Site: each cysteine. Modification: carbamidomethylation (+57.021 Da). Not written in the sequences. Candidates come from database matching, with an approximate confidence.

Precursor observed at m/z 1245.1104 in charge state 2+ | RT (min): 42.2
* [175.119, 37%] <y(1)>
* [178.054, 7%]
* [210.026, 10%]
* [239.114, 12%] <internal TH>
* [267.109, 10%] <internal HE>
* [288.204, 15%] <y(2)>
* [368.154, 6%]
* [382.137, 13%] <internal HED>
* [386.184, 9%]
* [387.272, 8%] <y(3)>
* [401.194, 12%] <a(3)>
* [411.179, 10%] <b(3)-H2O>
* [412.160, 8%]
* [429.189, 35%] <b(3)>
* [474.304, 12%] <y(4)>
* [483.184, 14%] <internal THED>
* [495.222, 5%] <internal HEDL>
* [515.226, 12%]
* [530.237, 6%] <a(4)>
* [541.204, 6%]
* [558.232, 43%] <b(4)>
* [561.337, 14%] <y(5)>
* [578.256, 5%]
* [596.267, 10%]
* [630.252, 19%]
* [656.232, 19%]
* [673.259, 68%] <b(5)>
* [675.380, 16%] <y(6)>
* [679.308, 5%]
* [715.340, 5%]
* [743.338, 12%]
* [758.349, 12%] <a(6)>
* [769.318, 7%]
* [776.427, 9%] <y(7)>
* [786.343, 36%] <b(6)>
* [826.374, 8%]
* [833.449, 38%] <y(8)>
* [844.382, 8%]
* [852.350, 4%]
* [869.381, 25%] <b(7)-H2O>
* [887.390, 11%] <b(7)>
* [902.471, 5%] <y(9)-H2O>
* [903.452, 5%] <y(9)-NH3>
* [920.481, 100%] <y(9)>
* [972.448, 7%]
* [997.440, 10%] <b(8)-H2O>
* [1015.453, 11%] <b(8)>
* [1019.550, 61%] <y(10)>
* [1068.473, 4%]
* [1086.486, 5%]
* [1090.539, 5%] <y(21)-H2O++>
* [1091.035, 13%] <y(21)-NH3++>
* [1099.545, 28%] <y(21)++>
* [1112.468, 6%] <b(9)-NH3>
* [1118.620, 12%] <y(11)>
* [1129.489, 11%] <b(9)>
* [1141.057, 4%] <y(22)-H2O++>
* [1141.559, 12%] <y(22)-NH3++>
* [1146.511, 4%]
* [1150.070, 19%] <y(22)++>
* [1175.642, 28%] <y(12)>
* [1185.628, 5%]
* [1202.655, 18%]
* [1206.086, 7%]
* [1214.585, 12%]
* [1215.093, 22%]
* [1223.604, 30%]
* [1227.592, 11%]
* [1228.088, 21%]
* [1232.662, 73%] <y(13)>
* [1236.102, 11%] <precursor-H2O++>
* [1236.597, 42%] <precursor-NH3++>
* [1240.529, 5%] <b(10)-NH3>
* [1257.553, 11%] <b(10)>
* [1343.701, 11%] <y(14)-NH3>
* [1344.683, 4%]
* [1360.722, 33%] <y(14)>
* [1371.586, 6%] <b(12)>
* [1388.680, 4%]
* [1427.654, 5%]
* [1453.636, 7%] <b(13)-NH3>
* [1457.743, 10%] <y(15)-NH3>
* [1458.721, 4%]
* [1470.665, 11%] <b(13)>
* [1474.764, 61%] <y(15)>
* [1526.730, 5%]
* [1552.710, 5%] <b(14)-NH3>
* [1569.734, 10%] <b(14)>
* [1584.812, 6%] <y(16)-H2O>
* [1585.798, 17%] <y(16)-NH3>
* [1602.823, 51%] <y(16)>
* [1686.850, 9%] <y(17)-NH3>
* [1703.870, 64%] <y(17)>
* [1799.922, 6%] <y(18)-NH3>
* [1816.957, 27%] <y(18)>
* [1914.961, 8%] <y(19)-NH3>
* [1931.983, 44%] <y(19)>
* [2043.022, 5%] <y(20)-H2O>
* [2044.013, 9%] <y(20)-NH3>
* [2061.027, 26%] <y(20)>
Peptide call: [Carbamyl]-FTHEDLTQNQGGVVSGTNSSVLR, probable
Modifications: carbamylation on the N-terminus
Mass error: +4.8 ppm
Bonds covered: 22 of 22
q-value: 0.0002
Precursor neutral mass: 2488.206 Da
Order taken from the database: none

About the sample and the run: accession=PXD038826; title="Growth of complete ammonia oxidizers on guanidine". The sample derives from Candidatus Nitrospira inopinata. Protease used: trypsin. Recorded with HCD fragmentation (instrument: Q Exactive HF).